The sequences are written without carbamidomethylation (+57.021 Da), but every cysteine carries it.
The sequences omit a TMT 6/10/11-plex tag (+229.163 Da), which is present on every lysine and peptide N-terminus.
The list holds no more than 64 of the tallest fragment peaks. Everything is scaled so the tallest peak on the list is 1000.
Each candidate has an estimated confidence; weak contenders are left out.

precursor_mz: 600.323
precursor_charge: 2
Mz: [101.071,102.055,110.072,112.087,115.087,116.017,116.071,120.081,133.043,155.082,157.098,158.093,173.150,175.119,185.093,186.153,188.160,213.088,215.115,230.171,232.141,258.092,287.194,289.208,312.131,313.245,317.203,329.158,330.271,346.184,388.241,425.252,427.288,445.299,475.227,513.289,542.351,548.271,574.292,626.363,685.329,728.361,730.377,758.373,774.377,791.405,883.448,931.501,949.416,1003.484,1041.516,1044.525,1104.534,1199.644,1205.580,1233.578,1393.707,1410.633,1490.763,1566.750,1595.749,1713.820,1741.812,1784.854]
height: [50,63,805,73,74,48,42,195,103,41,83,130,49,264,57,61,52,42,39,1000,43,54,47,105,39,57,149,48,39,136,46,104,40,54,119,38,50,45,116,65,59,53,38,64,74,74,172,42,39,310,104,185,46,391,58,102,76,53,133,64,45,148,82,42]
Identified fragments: 230.171 intact tag, 1199.644 precursor, 175.119 y(1), 883.448 y(8), 317.203 b(1), 158.093 y(1)-NH3, 574.292 b(3), 289.208 a(1), 425.252 y(4)-NH3, 133.043 Imm-C(cam), 112.087 Imm-R-NH3, 626.363 y(6), 758.373 b(5), 730.377 a(5)
Proposed peptides: {"SPCPSPGIR": "95%"}
Mods: only the fixed ones
Explained intensity: 39%
Backbone bonds with an ion: 4 of 8
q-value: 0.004

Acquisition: Source species: Homo sapiens. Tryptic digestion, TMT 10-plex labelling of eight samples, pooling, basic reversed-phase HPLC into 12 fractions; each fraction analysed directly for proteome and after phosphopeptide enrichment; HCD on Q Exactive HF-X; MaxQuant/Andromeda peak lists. Conditions of this sample: strain: iPSC line with NKX2-1 GFP and SFTPC tdTomato reporters; material: iPSC-derived alveolar epithelial type 2 cells; genotype: doxycycline-inducible KRAS G12D in AAVS1; extract: whole proteome; tmt mix: doxycycline vs vehicle. The peptides result from digestion with trypsin. Measured on Q Exactive HF-X. Fragment m/z values are singly charged equivalents where a charge could be assigned, and as recorded otherwise.